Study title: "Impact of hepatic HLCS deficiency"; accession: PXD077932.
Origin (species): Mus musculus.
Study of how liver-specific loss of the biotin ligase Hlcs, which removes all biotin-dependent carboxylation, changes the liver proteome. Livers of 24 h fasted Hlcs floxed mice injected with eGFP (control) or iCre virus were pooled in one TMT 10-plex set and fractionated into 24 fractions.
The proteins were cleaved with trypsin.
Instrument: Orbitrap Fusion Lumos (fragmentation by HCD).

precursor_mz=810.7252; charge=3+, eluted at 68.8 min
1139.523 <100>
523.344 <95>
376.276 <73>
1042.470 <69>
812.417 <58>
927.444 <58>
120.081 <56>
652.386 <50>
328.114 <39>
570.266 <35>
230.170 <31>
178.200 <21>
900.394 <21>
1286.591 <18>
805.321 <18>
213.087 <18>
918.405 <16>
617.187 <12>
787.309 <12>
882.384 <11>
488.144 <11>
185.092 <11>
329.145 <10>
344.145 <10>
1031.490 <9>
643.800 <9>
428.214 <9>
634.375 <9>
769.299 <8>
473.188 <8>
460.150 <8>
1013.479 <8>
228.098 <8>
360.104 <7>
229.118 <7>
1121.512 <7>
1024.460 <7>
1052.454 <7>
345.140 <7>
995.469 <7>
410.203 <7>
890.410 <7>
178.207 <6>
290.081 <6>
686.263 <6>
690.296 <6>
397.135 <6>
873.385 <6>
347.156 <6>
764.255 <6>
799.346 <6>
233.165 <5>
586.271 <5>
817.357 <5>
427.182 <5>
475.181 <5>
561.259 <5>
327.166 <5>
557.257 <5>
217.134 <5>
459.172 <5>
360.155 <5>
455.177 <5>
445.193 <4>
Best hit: TSGTVEDDLIIFPDDC[Carbamidomethyl]EFK[TMT6plex]
Confidence: 0.99
Alternatives: -
Elemental formula: C104[13C]4H165N22[15N]O38S
Error: +1.1 ppm
Cleavages seen: 13 of 18
Measured neutral mass: 2429.154 Da
Peak assignments:
1139.523 <100> <y7>
523.344 <95> <y2>
376.276 <73> <y1>
1042.470 <69> <y6>
812.417 <58> <y4>
927.444 <58> <y5>
120.081 <56> <imm. F>
652.386 <50> <y3>
328.114 <39> <internal PDD>
570.266 <35> <y7++>
230.170 <31> <tag ion>
178.200 <21> <?>
900.394 <21> <b9-H2O>
1286.591 <18> <y8>
805.321 <18> <b8>
213.087 <18> <internal PD>
918.405 <16> <b9>
617.187 <12> <internal PDDC[Carbamidomethyl]E>
787.309 <12> <b8-H2O>
882.384 <11> <?>
488.144 <11> <internal PDDC[Carbamidomethyl]>
185.092 <11> <internal PD-CO>
329.145 <10> <b4-H2O>
344.145 <10> <internal VED>
1031.490 <9> <b10>
643.800 <9> <y8++>
428.214 <9> <b5-H2O>
634.375 <9> <y3-H2O>
769.299 <8> <?>
473.188 <8> <internal EDDL>
460.150 <8> <?>
1013.479 <8> <b10-H2O>
228.098 <8> <b3-H2O>
360.104 <7> <internal EDD>
229.118 <7> <internal VE>
1121.512 <7> <y7-H2O>
1024.460 <7> <y6-H2O>
1052.454 <7> <?>
345.140 <7> <?>
995.469 <7> <?>
410.203 <7> <?>
890.410 <7> <a9>
178.207 <6> <?>
290.081 <6> <internal C[Carbamidomethyl]E>
686.263 <6> <?>
690.296 <6> <b7>
397.135 <6> <?>
873.385 <6> <?>
347.156 <6> <b4>
764.255 <6> <internal PDDC[Carbamidomethyl]EF>
799.346 <6> <?>
233.165 <5> <?>
586.271 <5> <?>
817.357 <5> <?>
427.182 <5> <?>
475.181 <5> <internal FPDD>
561.259 <5> <y7-H2O++>
327.166 <5> <?>
557.257 <5> <b6-H2O>
217.134 <5> <?>
459.172 <5> <internal VEDD>
360.155 <5> <internal FPD>
455.177 <5> <?>
445.193 <4> <internal TVED>